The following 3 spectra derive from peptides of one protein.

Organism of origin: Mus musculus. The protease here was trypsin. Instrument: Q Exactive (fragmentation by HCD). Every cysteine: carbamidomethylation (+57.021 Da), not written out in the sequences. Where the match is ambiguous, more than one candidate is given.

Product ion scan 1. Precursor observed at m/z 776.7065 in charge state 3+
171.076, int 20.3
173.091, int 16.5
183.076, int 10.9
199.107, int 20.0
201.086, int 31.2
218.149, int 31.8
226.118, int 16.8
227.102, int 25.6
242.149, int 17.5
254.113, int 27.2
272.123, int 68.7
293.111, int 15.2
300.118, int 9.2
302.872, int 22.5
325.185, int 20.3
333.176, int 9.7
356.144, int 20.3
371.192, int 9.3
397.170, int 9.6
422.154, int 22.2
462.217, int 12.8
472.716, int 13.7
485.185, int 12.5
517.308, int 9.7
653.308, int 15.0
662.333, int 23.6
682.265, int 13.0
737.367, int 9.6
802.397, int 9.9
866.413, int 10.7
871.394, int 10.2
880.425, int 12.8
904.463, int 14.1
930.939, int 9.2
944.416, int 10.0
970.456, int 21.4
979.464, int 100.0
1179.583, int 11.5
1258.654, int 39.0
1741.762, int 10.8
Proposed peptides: {"EAAVPEEEGGTPEKEISIEDAK": "high"}
What each peak is: 173.091 is a2+, 183.076 is b2-H2O+, 199.107 is int. TP, 201.086 is b2+, 218.149 is y2+, 227.102 is int. PE, 242.149 is int. AAV, 254.113 is b3-H2O+, 272.123 is b3+, 333.176 is y3+, 356.144 is int. PEE, 371.192 is b4+, 462.217 is y4+, 485.185 is int. PEEE, 662.333 is y6+, 737.367 is y14++, 866.413 is y16++, 904.463 is y8+, 930.939 is y17++, 970.456 is y18-H2O++, 979.464 is y18++, 1258.654 is y11+

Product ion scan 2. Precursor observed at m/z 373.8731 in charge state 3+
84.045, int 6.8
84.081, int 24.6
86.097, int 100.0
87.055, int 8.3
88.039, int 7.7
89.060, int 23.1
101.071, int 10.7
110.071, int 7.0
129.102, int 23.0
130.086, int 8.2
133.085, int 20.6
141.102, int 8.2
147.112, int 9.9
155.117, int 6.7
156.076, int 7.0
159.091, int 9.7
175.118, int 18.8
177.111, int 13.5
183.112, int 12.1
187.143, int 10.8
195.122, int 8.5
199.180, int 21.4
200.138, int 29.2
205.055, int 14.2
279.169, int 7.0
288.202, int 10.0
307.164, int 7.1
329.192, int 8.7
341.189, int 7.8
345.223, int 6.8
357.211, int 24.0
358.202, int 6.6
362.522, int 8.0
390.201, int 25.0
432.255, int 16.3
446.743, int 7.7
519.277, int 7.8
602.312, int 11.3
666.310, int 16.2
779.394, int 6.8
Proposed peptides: {"NLLLM[+15.9949]DKEK": "high"}
What each peak is: 84.045 is imm E-H2O, 84.081 is imm K-NH3, 86.097 is imm L/I, 87.055 is a1+, 88.039 is imm D, 129.102 is y1-H2O+, 130.086 is y1-NH3+, 147.112 is y1+, 200.138 is a2+, 358.202 is y6-CH4SO++, 390.201 is y6++, 446.743 is y7++, 519.277 is y4+, 602.312 is y5-CH4SO+, 666.310 is y5+, 779.394 is y6+

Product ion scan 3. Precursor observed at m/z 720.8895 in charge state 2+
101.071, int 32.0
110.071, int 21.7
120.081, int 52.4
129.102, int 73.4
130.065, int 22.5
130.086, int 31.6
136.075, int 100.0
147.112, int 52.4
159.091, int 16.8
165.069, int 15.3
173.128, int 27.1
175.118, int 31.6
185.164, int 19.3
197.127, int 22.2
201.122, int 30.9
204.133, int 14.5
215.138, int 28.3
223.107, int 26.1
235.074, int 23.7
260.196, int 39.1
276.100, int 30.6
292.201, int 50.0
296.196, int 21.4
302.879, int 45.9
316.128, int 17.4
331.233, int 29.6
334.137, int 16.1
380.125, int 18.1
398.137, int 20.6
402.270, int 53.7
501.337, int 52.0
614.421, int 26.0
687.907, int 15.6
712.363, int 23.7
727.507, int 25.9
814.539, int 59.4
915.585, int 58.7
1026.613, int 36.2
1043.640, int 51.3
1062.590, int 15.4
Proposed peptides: {"YSM[+15.9949]QTSLIVAALK": "high"}
What each peak is: 101.071 is imm Q, 129.102 is y1-H2O+, 130.086 is y1-NH3+, 136.075 is imm Y, 147.112 is y1+, 173.128 is int. SL-CO, 201.122 is int. SL, 223.107 is a2+, 235.074 is int. SM[+15.9949], 260.196 is y2+, 276.100 is int. M[+15.9949]Q, 331.233 is y3+, 334.137 is b3-CH4SO+, 380.125 is b3-H2O+, 398.137 is b3+, 402.270 is y4+, 501.337 is y5+, 614.421 is y6+, 727.507 is y7+, 814.539 is y8+, 915.585 is y9+, 1026.613 is y10-NH3+, 1043.640 is y10+

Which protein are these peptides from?
Ryanodine receptor 2 (Ryr2, E9Q401).